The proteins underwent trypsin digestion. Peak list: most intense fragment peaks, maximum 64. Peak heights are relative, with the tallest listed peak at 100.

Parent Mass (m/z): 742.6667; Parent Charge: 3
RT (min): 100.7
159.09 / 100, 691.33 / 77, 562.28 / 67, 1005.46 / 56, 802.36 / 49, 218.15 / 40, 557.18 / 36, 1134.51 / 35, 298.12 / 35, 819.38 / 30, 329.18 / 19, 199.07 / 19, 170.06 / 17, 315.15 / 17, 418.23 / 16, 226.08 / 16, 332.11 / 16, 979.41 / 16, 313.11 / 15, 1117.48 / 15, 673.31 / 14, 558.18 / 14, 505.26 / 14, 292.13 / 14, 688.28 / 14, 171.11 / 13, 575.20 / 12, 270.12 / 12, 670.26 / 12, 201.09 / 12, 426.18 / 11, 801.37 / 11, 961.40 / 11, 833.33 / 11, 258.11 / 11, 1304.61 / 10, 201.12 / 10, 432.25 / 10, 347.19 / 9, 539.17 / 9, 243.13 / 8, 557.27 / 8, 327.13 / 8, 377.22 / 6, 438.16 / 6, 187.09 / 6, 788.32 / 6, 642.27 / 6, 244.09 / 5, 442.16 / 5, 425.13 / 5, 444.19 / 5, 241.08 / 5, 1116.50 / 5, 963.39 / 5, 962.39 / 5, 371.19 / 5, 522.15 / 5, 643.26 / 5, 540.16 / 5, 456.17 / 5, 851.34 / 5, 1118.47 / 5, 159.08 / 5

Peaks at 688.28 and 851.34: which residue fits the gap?
The observed gap, 163.06, agrees with the residue mass of tyrosine (Y), 163.06.

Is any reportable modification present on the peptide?
No, none.

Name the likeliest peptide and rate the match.
ENSEDIYAGIEWQEGSAEAK
Est. probability: 99%

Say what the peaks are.
159.08 → int SA
159.09 → Imm-W
171.11 → int GI
201.09 → int AE
201.12 → y2-NH3
218.15 → y2
226.08 → b2-H2O
243.13 → int IE
244.09 → b2
258.11 → int QE
292.13 → int YAG
313.11 → b3-H2O
315.15 → int WQ
329.18 → y3-H2O
332.11 → int SED
347.19 → y3
371.19 → int AGIE
418.23 → y4
426.18 → int EWQ-H2O
442.16 → b4-H2O
444.19 → int EWQ
505.26 → y5
557.18 → b5-H2O
557.27 → int IEWQ
562.28 → y6
575.20 → b5
670.26 → b6-H2O
673.31 → y7-H2O
688.28 → b6
691.33 → y7
801.37 → y8-H2O
802.36 → y8-NH3
819.38 → y8
833.33 → b7-H2O
851.34 → b7
979.41 → b9
1005.46 → y9
1116.50 → y10-H2O
1117.48 → y10-NH3
1134.51 → y10
1304.61 → y12

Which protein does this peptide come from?
Isocitrate dehydrogenase [NADP] (icd, P56063, Helicobacter pylori), residues 163 to 182.